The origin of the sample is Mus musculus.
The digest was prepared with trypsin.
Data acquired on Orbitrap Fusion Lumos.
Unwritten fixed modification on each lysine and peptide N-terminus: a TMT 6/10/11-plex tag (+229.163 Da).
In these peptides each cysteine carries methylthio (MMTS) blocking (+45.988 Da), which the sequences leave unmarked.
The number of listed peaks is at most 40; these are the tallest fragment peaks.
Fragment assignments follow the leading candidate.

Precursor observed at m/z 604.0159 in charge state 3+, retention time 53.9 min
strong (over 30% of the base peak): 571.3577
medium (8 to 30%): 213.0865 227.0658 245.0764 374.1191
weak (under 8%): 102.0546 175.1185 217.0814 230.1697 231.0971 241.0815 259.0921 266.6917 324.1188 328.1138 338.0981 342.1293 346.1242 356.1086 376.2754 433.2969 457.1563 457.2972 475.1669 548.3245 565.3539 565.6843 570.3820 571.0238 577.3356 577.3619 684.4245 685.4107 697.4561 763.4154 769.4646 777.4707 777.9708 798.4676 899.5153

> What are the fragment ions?
175.12 y1
266.69 y2²⁺
457.30 b2
570.38 b3
684.42 b4
798.47 b5
899.52 b6
685.41 y10-H3PO4²⁺
571.36 p-H3PO4³⁺
230.17 whole tag

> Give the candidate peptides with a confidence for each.
LNLNNTVLS[Phospho]KR
ID confidence: probable
Other contenders: none in contention